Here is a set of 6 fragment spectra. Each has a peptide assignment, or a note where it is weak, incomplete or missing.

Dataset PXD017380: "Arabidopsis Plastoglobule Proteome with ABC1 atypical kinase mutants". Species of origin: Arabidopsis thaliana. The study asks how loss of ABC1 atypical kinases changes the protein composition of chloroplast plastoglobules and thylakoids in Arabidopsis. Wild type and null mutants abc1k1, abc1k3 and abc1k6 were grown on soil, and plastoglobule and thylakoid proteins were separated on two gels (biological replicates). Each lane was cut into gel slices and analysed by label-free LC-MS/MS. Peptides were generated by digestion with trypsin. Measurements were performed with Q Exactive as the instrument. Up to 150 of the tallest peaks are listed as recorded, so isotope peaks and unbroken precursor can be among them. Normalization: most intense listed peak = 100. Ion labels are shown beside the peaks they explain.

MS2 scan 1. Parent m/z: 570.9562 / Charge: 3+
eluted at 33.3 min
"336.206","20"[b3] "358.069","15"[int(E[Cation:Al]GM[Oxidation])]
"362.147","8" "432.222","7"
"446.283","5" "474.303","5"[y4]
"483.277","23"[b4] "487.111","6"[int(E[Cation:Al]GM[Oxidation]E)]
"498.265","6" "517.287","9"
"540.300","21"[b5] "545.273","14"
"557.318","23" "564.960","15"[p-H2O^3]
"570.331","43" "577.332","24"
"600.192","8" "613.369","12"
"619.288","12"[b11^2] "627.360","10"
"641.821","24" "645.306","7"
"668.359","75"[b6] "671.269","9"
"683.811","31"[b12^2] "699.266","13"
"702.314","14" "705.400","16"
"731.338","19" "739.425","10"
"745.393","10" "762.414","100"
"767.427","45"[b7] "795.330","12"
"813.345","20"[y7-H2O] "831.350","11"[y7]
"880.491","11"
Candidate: HVVFGQVIEGM[Oxidation]EVVK with an aluminium ion in place of three protons (+23.958 Da) (unlocalised)
Probability: 90%
Competing matches: n/a
Source protein: Photosynthetic NDH subunit of lumenal location 5, chloroplastic (PNSL5, Q9ASS6); Measured neutral mass: 1709.847 Da

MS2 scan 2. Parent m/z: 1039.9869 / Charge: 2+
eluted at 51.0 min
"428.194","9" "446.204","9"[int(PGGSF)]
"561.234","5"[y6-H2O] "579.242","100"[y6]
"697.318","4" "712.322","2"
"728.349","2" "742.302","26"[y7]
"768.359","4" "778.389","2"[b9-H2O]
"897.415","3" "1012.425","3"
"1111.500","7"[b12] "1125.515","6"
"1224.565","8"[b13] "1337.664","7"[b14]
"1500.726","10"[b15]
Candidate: VAGDGPLGEAEDLLYPGGSFD
Probability: 60%
Competing matches: another sequence or form - 40%
Measured neutral mass: 2077.959 Da

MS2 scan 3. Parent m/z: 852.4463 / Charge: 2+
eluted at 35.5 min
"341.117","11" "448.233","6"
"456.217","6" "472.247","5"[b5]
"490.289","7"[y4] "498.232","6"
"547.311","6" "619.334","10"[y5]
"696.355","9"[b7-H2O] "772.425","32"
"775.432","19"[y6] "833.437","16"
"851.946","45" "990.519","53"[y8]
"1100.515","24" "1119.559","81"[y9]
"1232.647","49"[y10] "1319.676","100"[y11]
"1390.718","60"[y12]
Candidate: EALASLESQK[Formyl]EETIK
Probability: 90%
Competing matches: n/a
Chemical formula: C72H122N18O29; Explained intensity: 72%; Measured neutral mass: 1702.878 Da; Stretches of unproven order: E1-L3, S8-Q9, E12-K15

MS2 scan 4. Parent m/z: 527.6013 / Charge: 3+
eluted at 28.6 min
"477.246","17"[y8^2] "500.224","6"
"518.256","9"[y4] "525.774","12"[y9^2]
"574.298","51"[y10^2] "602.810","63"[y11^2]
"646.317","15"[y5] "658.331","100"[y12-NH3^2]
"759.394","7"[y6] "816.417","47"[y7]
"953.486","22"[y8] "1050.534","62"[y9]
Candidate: TFQGPPHGIQVERD
Probability: 99%
Competing matches: n/a
Chemical formula: C69H105N21O22; Explained intensity: 99%; Measured neutral mass: 1579.782 Da; Specificity: one end was not made by the enzyme; Stretches of unproven order: T1-Q3, V11-D14

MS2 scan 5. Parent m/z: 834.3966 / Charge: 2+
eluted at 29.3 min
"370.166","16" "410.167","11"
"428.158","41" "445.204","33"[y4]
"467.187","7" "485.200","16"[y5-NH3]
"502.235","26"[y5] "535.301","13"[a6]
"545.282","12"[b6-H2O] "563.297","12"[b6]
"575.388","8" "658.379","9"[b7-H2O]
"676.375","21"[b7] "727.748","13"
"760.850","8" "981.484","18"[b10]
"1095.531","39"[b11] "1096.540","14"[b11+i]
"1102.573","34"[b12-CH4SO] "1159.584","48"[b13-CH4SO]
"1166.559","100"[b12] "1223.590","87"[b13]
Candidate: HTGPGILSM[Oxidation]ANAGPNTN
Probability: 90%
Competing matches: n/a
Chemical formula: C68H110N22O25S; Explained intensity: 82%; Measured neutral mass: 1666.779 Da; Specificity: one end was not made by the enzyme; Stretches of unproven order: H1-I6, S8-A10, P14-N17

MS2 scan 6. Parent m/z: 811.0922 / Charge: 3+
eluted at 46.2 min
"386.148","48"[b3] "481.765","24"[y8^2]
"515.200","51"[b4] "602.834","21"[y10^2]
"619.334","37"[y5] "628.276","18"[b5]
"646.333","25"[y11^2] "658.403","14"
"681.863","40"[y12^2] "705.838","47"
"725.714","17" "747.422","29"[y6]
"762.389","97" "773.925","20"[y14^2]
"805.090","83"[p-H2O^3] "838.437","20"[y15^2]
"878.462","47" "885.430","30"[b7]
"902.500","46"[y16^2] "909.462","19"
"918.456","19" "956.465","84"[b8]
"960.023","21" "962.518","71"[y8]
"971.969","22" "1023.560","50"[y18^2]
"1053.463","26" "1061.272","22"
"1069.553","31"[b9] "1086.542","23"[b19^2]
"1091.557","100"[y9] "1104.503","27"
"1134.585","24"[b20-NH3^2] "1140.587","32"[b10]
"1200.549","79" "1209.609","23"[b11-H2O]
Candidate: [Formyl]-VEEELKEALASLESQKEETIK
Probability: 60%
Competing matches: another sequence or form - 40%
Measured neutral mass: 2430.255 Da